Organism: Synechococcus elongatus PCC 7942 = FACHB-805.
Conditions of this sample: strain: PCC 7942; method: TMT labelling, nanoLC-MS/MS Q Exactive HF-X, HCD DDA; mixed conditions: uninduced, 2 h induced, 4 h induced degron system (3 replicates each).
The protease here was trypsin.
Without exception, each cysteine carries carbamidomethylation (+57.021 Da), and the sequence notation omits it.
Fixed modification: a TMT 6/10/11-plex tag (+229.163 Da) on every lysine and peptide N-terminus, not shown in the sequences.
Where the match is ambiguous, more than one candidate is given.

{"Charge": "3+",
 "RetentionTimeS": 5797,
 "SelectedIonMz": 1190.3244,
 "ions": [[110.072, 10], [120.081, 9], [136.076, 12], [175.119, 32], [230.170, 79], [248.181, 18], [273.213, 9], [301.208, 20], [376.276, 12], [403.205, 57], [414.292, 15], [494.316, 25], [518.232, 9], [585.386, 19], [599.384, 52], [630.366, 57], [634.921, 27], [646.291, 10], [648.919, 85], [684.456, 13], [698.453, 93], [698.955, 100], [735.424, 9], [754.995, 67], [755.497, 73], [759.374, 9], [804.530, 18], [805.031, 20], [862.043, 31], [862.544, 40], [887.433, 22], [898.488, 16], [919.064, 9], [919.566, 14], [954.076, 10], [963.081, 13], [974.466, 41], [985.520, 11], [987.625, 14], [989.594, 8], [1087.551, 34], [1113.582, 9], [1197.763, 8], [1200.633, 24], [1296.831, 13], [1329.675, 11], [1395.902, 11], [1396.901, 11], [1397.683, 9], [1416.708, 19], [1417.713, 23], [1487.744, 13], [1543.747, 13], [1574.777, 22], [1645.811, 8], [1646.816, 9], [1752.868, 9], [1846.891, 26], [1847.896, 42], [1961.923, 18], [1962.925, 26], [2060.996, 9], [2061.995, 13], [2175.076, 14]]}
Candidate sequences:
#1 ALTDKPLVVLVDGGSASASEILSGALQDNNR	very strong, 99%
Modified residues: only the fixed ones
Intensity explained: 86%
Backbone bonds with an ion: 25 of 30
From protein: Carboxyl-terminal-processing protease (Synpcc7942_0712, Q31QC5)
Location: 301-331
Species: Synechococcus elongatus
Stretches of unproven order: T3-D4, P6-L7, G24-A25
Explained peaks:
y1 175.119
intact tag 230.170
a1 273.213
b1 301.208
y3 403.205
b2 414.292
b5++ 494.316
y4 518.232
b7++ 599.384
b4 630.366
y5 646.291
b8++ 648.919
b9++ 698.453
b9++ M+1 698.955
b10++ 754.995
b10++ M+1 755.497
y6 759.374
b11++ 804.530
b11++ M+1 805.031
b12++ 862.043
b12++ M+1 862.544
y8 887.433
b14++ 919.064
b14++ M+1 919.566
b15-NH3++ 954.076
y9 974.466
b5 987.625
b16-NH3++ 989.594
y10 1087.551
b7 1197.763
y11 1200.633
b8 1296.831
y12 1329.675
b9 1395.902
b9 M+1 1396.901
y13 1416.708
y13 M+1 1417.713
y14 1487.744
y15 1574.777
y16 1645.811
y16 M+1 1646.816
y19 1846.891
y19 M+1 1847.896
y20 1961.923
y20 M+1 1962.925
y21 2060.996
y21 M+1 2061.995